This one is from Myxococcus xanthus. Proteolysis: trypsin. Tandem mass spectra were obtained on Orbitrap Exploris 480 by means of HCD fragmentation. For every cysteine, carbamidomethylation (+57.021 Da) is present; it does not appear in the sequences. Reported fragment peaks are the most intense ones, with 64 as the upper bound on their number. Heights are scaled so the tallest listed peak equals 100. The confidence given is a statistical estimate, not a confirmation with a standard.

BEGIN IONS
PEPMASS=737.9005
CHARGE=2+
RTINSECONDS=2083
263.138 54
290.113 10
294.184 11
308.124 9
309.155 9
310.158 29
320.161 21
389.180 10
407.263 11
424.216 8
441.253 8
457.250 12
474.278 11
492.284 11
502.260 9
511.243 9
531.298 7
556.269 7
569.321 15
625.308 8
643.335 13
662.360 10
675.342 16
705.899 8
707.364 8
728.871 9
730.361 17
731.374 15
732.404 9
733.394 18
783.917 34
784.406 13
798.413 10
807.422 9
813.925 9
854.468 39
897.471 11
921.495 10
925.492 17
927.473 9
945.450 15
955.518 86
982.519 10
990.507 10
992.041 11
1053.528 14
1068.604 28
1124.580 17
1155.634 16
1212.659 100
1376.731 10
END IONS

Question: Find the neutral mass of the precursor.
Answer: 1473.786 Da; that is (m/z − 1.00728) times 2.

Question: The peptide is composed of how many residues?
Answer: Peptide length = 13 residues.

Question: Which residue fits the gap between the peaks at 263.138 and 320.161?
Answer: gap=57.023; residue=glycine (G); residue mass=57.021

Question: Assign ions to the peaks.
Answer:
- b2, 263.138
- int YGS-18, 290.113
- y2, 294.184
- int YGS, 308.124
- b3, 320.161
- b4-18, 389.180
- y3, 407.263
- b5-18, 502.260
- y10-18^2+, 569.321
- y7, 854.468
- y8, 955.518
- y9, 1068.604
- y10, 1155.634
- y11, 1212.659

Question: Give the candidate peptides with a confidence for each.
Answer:
- VYGSLTSFNVLFK, probability 0.99